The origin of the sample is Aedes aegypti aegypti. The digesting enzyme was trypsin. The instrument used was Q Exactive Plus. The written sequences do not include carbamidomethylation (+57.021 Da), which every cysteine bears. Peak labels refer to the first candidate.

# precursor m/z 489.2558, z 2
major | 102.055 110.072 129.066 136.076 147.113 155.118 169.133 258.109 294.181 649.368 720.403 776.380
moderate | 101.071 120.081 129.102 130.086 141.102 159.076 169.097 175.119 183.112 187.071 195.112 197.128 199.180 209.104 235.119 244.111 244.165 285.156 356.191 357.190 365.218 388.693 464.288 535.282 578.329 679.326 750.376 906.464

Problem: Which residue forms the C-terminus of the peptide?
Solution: Lysine, i.e. K.

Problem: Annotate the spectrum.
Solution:
y1	147.113
y2	294.181
y3	365.218
y4	464.288
y5	578.329
y6	649.368
y7	720.403
y9	906.464
b2	129.066
b3	258.109
y1-H2O	129.102
y1-NH3	130.086
a2	101.071
ANV internal	285.156
AANV internal	356.191
immonium E	102.055
immonium F	120.081

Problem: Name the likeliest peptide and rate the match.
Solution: AGEAANVAFK 99%

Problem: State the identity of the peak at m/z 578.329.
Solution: Ion y5 is the peak at m/z 578.329: the last 5 residues (NVAFK), charge 1+.